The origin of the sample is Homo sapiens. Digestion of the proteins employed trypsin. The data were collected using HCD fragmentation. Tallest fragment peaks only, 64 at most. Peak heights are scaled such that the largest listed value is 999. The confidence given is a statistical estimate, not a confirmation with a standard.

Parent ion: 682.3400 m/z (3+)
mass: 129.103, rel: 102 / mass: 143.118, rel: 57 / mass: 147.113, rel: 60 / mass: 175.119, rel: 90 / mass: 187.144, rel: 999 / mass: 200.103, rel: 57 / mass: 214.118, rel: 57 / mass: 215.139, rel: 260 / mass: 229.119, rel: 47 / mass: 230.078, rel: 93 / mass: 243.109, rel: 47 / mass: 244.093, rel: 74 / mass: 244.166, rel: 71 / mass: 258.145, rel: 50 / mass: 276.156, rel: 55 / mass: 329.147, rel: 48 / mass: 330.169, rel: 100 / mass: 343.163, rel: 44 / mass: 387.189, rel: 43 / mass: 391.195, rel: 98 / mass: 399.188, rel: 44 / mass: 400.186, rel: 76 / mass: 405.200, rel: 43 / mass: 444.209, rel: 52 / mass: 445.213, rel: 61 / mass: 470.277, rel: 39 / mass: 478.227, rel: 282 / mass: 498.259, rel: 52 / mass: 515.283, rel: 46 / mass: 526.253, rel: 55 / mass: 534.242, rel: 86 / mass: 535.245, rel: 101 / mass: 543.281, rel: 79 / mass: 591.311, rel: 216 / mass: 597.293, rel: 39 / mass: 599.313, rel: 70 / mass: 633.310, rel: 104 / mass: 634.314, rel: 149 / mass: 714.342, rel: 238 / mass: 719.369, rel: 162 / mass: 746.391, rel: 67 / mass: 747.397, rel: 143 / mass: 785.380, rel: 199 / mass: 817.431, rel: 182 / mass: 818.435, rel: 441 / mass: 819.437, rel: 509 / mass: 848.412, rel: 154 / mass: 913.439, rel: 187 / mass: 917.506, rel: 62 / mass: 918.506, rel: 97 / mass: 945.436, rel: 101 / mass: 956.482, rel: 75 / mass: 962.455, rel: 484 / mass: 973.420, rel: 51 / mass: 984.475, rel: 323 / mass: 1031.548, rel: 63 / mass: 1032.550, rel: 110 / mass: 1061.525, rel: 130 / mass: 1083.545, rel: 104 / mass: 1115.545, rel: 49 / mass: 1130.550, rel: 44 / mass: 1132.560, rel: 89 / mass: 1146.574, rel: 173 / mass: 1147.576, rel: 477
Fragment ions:
  175.119 y1 +R
  391.195 y3 +SE
  478.227 y4 +S
  591.311 y5 +L
  719.369 y6 +Q
  848.412 y7 +E
  962.455 y8 +N
  1061.525 y9 +V
  1132.560 y10 +A
  470.277 b4
  599.313 b5 +E
  714.342 b6 +D
  785.380 b7 +A
  913.439 b8 +Q
  984.475 b9 +A
  1083.545 b10 +V
  945.436 y8-NH3
  1115.545 y10-NH3
  956.482 a9
  343.163 VNE internal
Candidate sequences:
1) ERALEDAQAVNEQLSSER	90%
PTMs: none | Calculated monoisotopic mass: 2043.9821 Da | Bond coverage: 13 of 17 | Organism: Homo sapiens | Precursor neutral mass: 2043.998 Da | Order not shown by the fragments: E1-L4, S16-E17